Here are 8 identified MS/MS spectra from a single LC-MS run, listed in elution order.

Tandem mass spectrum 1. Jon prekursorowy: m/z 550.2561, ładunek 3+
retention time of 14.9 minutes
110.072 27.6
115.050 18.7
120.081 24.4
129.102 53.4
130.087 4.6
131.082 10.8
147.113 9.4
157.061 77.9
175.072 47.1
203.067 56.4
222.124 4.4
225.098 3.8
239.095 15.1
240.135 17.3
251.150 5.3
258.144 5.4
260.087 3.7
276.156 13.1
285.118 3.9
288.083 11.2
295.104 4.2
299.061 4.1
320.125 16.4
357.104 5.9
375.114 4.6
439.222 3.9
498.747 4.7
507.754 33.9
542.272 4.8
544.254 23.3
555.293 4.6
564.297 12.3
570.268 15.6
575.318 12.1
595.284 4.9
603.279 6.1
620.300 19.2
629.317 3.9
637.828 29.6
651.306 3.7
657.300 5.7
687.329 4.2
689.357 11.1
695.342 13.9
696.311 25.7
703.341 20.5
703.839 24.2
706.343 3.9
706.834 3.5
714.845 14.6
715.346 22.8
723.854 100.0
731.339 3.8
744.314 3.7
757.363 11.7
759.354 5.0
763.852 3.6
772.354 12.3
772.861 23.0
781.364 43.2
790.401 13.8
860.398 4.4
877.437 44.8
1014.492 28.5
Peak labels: 147.113 (y1 +K) | 276.156 (y2 +E) | 575.318 (y5 +GNK) | 689.357 (y6 +N) | 790.401 (y7 +T) | 877.437 (y8 +S) | 439.222 (y8 2+) | 1014.492 (y9 +H) | 507.754 (y9 2+) | 564.297 (y10 2+ +L) | 637.828 (y11 2+ +F) | 695.342 (y12 2+ +D) | 723.854 (y13 2+ +G) | 781.364 (y14 2+ +D) | 203.067 (b2 +SD) | 260.087 (b3 +G) | 375.114 (b4 +D) | 129.102 (y1-H2O) | 130.087 (y1-NH3) | 258.144 (y2-H2O) | 498.747 (y9-H2O 2+) | 555.293 (y10-H2O 2+) | 629.317 (y11-NH3 2+) | 714.845 (y13-H2O 2+) | 715.346 (y13-NH3 2+) | 772.354 (y14-H2O 2+) | 772.861 (y14-NH3 2+) | 357.104 (b4-H2O) | 175.072 (a2) | 544.254 (precursor-H2O 3+) | 225.098 (int HS) | 251.150 (int LH) | 288.083 (int DGD) | 320.125 (int GDF) | 110.072 (H immonium) | 120.081 (F immonium)
ID: SDGDFLHSTNGNKEK (confident, 99%)
Chemical formula: C68H105N21O27 | Precursor mass error: -1.5 ppm | Backbone bonds with an ion: 12 of 14 | Order not shown by the fragments: G11-K13

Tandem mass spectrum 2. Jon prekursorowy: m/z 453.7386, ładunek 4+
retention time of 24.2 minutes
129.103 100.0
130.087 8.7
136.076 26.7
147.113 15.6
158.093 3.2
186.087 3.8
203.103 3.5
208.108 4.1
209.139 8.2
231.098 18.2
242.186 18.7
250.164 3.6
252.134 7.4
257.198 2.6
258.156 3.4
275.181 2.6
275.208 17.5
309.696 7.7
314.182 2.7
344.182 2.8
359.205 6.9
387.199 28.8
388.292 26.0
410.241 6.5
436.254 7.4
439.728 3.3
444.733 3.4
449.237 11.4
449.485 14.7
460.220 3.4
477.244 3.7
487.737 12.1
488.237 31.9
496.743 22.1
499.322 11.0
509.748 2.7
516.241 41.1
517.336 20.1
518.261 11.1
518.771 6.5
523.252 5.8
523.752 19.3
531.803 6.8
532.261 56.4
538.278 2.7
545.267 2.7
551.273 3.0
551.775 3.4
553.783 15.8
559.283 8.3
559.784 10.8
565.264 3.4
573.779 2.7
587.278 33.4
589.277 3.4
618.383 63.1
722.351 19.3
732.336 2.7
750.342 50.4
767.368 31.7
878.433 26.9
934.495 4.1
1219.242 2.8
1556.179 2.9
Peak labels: 147.113 (y1 +K) | 275.208 (y2 +K) | 388.292 (y3 +L) | 517.336 (y4 +E) | 618.383 (y5 +T) | 309.696 (y5 2+) | 934.495 (y8 +NAM) | 531.803 (y9 2+ +K) | 258.156 (b2 +RT) | 387.199 (b3 +E) | 516.241 (b4 +E) | 587.278 (b5 +A) | 750.342 (b6 +Y) | 878.433 (b7 +K) | 496.743 (b8 2+ +N) | 532.261 (b9 2+ +A) | 129.103 (y1-H2O) | 130.087 (y1-NH3) | 257.198 (y2-H2O) | 499.322 (y4-H2O) | 250.164 (y4-H2O 2+) | 732.336 (b6-H2O) | 487.737 (b8-H2O 2+) | 523.252 (b9-H2O 2+) | 523.752 (b9-NH3 2+) | 359.205 (a3) | 559.283 (a5) | 722.351 (a6) | 449.237 (precursor-H2O 4+) | 449.485 (precursor-NH3 4+) | 158.093 (int NA-CO) | 186.087 (int NA) | 203.103 (int TE-CO) | 231.098 (int TE) | 242.186 (int LK) | 314.182 (int KNA) | 344.182 (int TEL) | 477.244 (int AYKN) | 136.076 (Y immonium)
ID: RTEEAYKNAMTELKK (confident, 99%)
Chemical formula: C77H130N22O26S | Precursor mass error: +0.3 ppm | Backbone bonds with an ion: 13 of 14 | Order not shown by the fragments: R1-T2

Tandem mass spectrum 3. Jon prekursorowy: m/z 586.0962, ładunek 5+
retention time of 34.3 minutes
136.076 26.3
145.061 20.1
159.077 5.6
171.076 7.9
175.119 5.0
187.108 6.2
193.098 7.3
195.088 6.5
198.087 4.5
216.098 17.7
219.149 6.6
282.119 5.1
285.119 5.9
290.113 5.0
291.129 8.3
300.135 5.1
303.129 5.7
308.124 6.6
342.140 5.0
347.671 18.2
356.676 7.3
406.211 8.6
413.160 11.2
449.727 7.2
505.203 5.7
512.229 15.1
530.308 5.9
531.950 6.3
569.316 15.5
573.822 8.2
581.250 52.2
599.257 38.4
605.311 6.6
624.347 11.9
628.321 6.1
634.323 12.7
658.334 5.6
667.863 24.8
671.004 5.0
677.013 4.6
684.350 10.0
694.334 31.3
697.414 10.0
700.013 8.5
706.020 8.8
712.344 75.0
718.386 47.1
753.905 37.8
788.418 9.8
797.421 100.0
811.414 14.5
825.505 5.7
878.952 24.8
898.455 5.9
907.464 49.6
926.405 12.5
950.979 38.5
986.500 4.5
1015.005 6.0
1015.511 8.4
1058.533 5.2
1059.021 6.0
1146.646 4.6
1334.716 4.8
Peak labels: 175.119 (y1 +R) | 569.316 (y5) | 697.414 (y6 +K) | 825.505 (y7 +K) | 530.308 (y9 2+ +SF) | 1146.646 (y10 +S) | 573.822 (y10 2+) | 624.347 (y11 2+ +T) | 1334.716 (y12 +S) | 667.863 (y12 2+) | 718.386 (y13 2+ +T) | 753.905 (y14 2+ +A) | 797.421 (y15 2+ +S) | 531.950 (y15 3+) | 878.952 (y16 2+ +Y) | 907.464 (y17 2+ +G) | 605.311 (y17 3+) | 950.979 (y18 2+ +S) | 634.323 (y18 3+) | 986.500 (y19 2+ +A) | 1015.005 (y20 2+ +G) | 677.013 (y20 3+) | 1058.533 (y21 2+ +S) | 706.020 (y21 3+) | 195.088 (b2 +HG) | 282.119 (b3 +S) | 413.160 (b4 +M) | 512.229 (b5 +V) | 599.257 (b6 +S) | 300.135 (b6 2+) | 712.344 (b7 +L) | 356.676 (b7 2+) | 811.414 (b8 +V) | 406.211 (b8 2+) | 449.727 (b9 2+ +S) | 788.418 (y15-H2O 2+) | 581.250 (b6-H2O) | 291.129 (b6-H2O 2+) | 694.334 (b7-H2O) | 347.671 (b7-H2O 2+) | 684.350 (a7) | 145.061 (int GS) | 159.077 (int AS) | 187.108 (int VS) | 198.087 (int SGA-H2O) | 216.098 (int SGA) | 290.113 (int SGY-H2O) | 303.129 (int SGAS) | 308.124 (int SGY) | 136.076 (Y immonium) | 1015.511 (y20 2+ 13C)
ID: HGSMVSLVSGASGYSATSTSSFKKGHSLR (confident, 99%)
Chemical formula: C124H200N38O42S | Precursor mass error: +1.5 ppm | Backbone bonds with an ion: 23 of 28 | Order not shown by the fragments: H1-G2, S21-F22, G25-L28

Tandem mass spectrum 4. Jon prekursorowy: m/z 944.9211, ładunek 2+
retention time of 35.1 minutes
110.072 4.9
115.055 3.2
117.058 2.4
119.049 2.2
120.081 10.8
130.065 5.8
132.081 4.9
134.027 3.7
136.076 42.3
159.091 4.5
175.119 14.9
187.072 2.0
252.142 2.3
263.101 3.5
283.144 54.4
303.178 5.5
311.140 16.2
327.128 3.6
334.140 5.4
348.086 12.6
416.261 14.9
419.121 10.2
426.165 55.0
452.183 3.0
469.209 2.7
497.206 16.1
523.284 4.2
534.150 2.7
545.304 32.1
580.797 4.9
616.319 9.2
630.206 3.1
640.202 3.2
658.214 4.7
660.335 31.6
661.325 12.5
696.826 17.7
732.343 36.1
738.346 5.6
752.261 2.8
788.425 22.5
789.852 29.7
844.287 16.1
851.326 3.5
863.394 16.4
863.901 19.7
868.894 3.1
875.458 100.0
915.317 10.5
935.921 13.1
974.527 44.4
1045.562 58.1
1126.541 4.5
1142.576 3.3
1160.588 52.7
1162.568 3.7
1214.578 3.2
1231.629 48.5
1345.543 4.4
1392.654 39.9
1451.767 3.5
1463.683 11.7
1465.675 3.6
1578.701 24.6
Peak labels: 175.119 (y1 +R) | 303.178 (y2 +Q) | 416.261 (y3 +L) | 545.304 (y4 +E) | 660.335 (y5 +D) | 788.425 (y6 +K) | 875.458 (y7 +S) | 974.527 (y8 +V) | 1045.562 (y9 +A) | 523.284 (y9 2+) | 1160.588 (y10 +D) | 580.797 (y10 2+) | 1231.629 (y11 +A) | 616.319 (y11 2+) | 311.140 (b2 +YF) | 426.165 (b3 +D) | 497.206 (b4 +A) | 1142.576 (y10-H2O) | 283.144 (a2) | 469.209 (a4) | 935.921 (precursor-NH3 2+) | 187.072 (int DA) | 263.101 (int FD) | 334.140 (int FDA) | 120.081 (F immonium) | 136.076 (Y immonium)
ID: YFDAC(cam)ADAVSKDELQR at M+1 (probable, 90%)
Chemical formula: C80H122N22O29S | Backbone bonds with an ion: 14 of 15 | Order not shown by the fragments: Y1-F2

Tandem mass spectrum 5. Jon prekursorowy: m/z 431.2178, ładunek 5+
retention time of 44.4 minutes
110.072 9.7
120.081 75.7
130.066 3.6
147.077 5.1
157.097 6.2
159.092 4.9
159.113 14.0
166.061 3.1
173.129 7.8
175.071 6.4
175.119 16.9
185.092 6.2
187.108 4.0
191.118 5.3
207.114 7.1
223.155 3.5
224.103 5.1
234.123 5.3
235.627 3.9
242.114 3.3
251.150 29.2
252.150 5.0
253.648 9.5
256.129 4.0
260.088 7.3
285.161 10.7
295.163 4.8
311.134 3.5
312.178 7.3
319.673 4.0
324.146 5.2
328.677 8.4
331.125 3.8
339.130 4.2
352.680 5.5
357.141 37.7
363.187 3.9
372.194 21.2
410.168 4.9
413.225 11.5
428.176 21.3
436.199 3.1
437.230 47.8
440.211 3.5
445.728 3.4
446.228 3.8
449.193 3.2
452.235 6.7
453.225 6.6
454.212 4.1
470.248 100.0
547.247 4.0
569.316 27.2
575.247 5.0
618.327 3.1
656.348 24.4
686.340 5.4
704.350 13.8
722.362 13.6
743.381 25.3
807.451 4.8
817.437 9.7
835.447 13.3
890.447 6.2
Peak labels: 175.119 (y1 +R) | 312.178 (y2 +H) | 413.225 (y3 +T) | 207.114 (y3 2+) | 470.248 (y4 +G) | 235.627 (y4 2+) | 569.316 (y5 +V) | 285.161 (y5 2+) | 656.348 (y6 +S) | 328.677 (y6 2+) | 743.381 (y7 +S) | 372.194 (y7 2+) | 890.447 (y8 +F) | 445.728 (y8 2+) | 251.150 (b2 +LH) | 437.230 (b3 +W) | 722.362 (b6 +PTS) | 835.447 (b7 +L) | 452.235 (y4-H2O) | 453.225 (y4-NH3) | 319.673 (y6-H2O 2+) | 363.187 (y7-H2O 2+) | 704.350 (b6-H2O) | 352.680 (b6-H2O 2+) | 817.437 (b7-H2O) | 223.155 (a2) | 807.451 (a7) | 147.077 (int SS-CO) | 157.097 (int VG) | 159.113 (int SV-CO) | 175.071 (int SS) | 185.092 (int PS) | 187.108 (int SV) | 224.103 (int PSG-H2O) | 242.114 (int PSG) | 260.088 (int SGD) | 324.146 (int HW) | 331.125 (int SGDA) | 357.141 (int PSGD) | 428.176 (int PSGDA) | 575.247 (int PSGDAF) | 110.072 (H immonium) | 120.081 (F immonium) | 159.092 (W immonium) | 446.228 (y8 2+ 13C)
ID: LHWPTSLPSGDAFSSVGTHR (confident, 99%)
Chemical formula: C96H142N28O29 | Precursor mass error: +1.3 ppm | Backbone bonds with an ion: 12 of 19 | Order not shown by the fragments: L1-H2, P4-S6, P8-A12

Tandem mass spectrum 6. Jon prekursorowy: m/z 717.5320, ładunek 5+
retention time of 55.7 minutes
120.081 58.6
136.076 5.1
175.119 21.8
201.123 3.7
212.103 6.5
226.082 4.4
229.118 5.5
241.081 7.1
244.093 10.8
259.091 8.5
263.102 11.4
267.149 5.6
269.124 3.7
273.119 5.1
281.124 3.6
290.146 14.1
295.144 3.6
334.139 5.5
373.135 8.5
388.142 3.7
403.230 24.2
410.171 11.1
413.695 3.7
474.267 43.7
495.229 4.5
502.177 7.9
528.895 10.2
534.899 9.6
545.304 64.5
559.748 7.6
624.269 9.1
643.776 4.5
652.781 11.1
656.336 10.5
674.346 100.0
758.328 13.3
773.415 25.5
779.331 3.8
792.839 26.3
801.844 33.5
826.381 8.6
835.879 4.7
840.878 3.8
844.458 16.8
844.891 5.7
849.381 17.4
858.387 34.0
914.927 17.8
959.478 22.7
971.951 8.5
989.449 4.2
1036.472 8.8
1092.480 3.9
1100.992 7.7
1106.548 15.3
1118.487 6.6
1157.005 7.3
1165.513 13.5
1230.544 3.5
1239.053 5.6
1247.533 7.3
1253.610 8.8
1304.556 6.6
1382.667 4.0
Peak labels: 175.119 (y1 +R) | 290.146 (y2 +D) | 403.230 (y3 +L) | 474.267 (y4 +A) | 545.304 (y5 +A) | 674.346 (y6 +E) | 773.415 (y7 +V) | 844.458 (y8 +A) | 959.478 (y9 +D) | 1106.548 (y10 +F) | 1253.610 (y11 +F) | 1382.667 (y12 +E) | 826.381 (b8) | 413.695 (b8 2+) | 989.449 (b9 +Y) | 495.229 (b9 2+) | 1118.487 (b10 +E) | 559.748 (b10 2+) | 1247.533 (b11 +E) | 624.269 (b11 2+) | 1304.556 (b12 +G) | 652.781 (b12 2+) | 758.328 (b14 2+ +PN) | 801.844 (b15 2+ +S) | 534.899 (b15 3+) | 858.387 (b16 2+ +L) | 914.927 (b17 2+ +I) | 971.951 (b18 2+ +N) | 1036.472 (b19 2+ +E) | 1100.992 (b20 2+ +E) | 1165.513 (b21 2+ +E) | 1239.053 (b22 2+ +F) | 273.119 (y2-NH3) | 656.336 (y6-H2O) | 643.776 (b12-H2O 2+) | 792.839 (b15-H2O 2+) | 849.381 (b16-H2O 2+) | 1092.480 (b20-NH3 2+) | 1157.005 (b21-NH3 2+) | 1230.544 (b22-NH3 2+) | 201.123 (int SL) | 212.103 (int PN) | 226.082 (int NE-H2O) | 229.118 (int VE) | 241.081 (int EE-H2O) | 244.093 (int NE) | 259.091 (int EE) | 263.102 (int FD) | 267.149 (int FF-CO) | 269.124 (int GPN) | 295.144 (int FF) | 334.139 (int FDA) | 373.135 (int NEE) | 410.171 (int FFD) | 502.177 (int NEEE) | 120.081 (F immonium) | 136.076 (Y immonium)
ID: KSHFGGPDYEEGPNSLINEEEFFDAVEAALDR at M+1 (probable, 90%)
Chemical formula: C158H228N40O56 | Backbone bonds with an ion: 23 of 31 | Order not shown by the fragments: K1-D8, P13-N14

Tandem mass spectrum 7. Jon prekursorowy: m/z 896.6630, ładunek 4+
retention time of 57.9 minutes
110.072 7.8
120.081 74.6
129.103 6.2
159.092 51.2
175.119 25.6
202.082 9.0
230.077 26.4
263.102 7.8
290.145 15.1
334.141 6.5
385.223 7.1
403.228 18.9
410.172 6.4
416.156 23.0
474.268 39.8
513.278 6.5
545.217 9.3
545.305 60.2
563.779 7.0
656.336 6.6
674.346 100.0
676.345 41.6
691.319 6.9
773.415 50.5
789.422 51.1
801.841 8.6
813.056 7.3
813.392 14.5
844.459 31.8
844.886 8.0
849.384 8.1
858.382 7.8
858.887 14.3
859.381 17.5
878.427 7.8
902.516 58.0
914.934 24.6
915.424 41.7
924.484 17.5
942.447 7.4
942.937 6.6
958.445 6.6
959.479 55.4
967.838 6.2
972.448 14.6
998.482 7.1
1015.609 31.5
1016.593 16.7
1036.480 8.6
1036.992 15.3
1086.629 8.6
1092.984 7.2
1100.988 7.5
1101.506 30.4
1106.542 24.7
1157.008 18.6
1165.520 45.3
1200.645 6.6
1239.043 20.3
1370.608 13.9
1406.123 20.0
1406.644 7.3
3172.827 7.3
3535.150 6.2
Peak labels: 175.119 (y1 +R) | 290.145 (y2 +D) | 403.228 (y3 +L) | 474.268 (y4 +A) | 545.305 (y5 +A) | 674.346 (y6 +E) | 773.415 (y7 +V) | 844.459 (y8 +A) | 959.479 (y9 +D) | 1106.542 (y10 +F) | 801.841 (b15 2+) | 858.382 (b16 2+ +L) | 914.934 (b17 2+ +I) | 1036.480 (b19 2+ +NE) | 691.319 (b19 3+) | 1100.988 (b20 2+ +E) | 1165.520 (b21 2+ +E) | 1239.043 (b22 2+ +F) | 385.223 (y3-H2O) | 656.336 (y6-H2O) | 942.447 (y9-NH3) | 1370.608 (y24-NH3 2+) | 849.384 (b16-H2O 2+) | 1157.008 (b21-NH3 2+) | 202.082 (int NS) | 263.102 (int FD) | 334.141 (int FDA) | 410.172 (int FFD) | 110.072 (H immonium) | 120.081 (F immonium) | 858.887 (b16 2+ 13C) | 859.381 (b16 2+ 13C2)
ID: KSHFGGPDYEEGPNSLINEEEFFDAVEAALDR at M+1 (probable, 90%)
Chemical formula: C158H228N40O56 | Backbone bonds with an ion: 16 of 31 | Order not shown by the fragments: K1-S15, N18-E19

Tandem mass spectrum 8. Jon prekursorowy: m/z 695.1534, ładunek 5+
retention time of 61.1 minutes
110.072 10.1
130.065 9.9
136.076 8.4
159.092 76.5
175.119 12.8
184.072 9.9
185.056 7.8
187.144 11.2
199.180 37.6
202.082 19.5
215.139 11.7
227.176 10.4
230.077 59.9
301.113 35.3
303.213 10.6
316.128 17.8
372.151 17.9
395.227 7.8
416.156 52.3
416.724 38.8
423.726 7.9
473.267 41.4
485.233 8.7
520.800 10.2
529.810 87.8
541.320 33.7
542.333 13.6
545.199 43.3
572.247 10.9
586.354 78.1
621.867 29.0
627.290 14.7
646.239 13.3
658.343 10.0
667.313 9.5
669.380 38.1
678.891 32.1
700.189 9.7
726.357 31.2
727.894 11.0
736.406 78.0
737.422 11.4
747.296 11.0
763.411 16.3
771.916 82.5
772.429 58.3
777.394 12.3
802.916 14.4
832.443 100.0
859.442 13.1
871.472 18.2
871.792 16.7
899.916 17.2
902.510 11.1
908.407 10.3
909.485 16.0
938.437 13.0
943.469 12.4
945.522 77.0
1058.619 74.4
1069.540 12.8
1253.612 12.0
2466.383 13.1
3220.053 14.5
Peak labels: 175.119 (y1 +R) | 303.213 (y2 +K) | 541.320 (y4 +TH) | 669.380 (y5 +Q) | 832.443 (y6 +Y) | 416.724 (y6 2+) | 945.522 (y7 +I) | 473.267 (y7 2+) | 1058.619 (y8 +I) | 529.810 (y8 2+) | 586.354 (y9 2+ +I) | 621.867 (y10 2+ +A) | 678.891 (y11 2+ +N) | 736.406 (y12 2+ +D) | 771.916 (y13 2+ +A) | 230.077 (b2 +ND) | 416.156 (b3 +W) | 545.199 (b4 +E) | 646.239 (b5 +T) | 747.296 (b6 +T) | 908.407 (b15 2+) | 520.800 (y8-H2O 2+) | 727.894 (y12-NH3 2+) | 763.411 (y13-NH3 2+) | 202.082 (a2) | 187.144 (int TI-CO) | 199.180 (int II-CO) | 215.139 (int TI) | 227.176 (int II) | 301.113 (int ADN) | 316.128 (int WE) | 372.151 (int ADNA) | 110.072 (H immonium) | 136.076 (Y immonium) | 159.092 (W immonium)
ID: NDWETTIENFHVVETLADNAIIIYQTHKR at M+1 (probable, 90%)
Chemical formula: C155H236N42O49 | Backbone bonds with an ion: 18 of 28 | Order not shown by the fragments: N1-D2, I7-T15, T26-H27

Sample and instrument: Sample: Homo sapiens. Digestion was done with trypsin. MS2 fragmentation method: HCD.